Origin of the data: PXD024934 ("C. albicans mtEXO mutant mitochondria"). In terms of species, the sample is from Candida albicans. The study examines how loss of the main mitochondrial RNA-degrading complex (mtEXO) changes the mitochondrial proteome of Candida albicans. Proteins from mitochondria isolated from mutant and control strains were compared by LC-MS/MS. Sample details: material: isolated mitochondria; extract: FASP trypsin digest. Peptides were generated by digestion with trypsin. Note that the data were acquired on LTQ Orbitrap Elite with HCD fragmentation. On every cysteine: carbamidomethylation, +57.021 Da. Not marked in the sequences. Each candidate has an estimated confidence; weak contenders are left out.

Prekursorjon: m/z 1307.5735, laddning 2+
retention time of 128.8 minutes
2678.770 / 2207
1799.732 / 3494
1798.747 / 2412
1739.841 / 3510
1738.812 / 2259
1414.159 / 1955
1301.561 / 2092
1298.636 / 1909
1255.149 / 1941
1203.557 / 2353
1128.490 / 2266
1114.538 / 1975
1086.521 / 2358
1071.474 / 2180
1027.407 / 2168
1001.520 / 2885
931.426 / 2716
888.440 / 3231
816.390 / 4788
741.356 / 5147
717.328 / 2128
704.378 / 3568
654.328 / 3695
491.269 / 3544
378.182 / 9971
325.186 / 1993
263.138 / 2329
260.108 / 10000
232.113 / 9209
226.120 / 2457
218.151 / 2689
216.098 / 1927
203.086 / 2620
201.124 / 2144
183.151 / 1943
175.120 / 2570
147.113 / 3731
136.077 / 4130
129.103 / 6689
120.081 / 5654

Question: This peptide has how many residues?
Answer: Peptide length = 22 residues.

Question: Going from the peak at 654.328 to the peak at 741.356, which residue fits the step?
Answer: The spacing comes out at 87.028. That corresponds to serine (S), residue mass 87.032.

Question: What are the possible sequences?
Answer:
1. CVVDDKVDSDDYSDLFSYICAK [secure]

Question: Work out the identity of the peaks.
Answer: 120.081 immonium F, 129.103 y1-H2O+, 136.077 immonium Y, 147.113 y1+, 201.124 y2-NH3+, 218.151 y2+, 232.113 a2+, 260.108 b2+, 378.182 y3+, 491.269 y4+, 654.328 y5+, 717.328 b6+, 741.356 y6+, 816.390 b7+, 888.440 y7+, 931.426 b8+, 1001.520 y8+, 1128.490 y19++, 1203.557 y10+, 1798.747 y15+

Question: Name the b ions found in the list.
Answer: b2, b6, b7 and b8.

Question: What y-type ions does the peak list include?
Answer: y1, y2, y3, y4, y5, y6, y7, y8, y10, y15 and y19.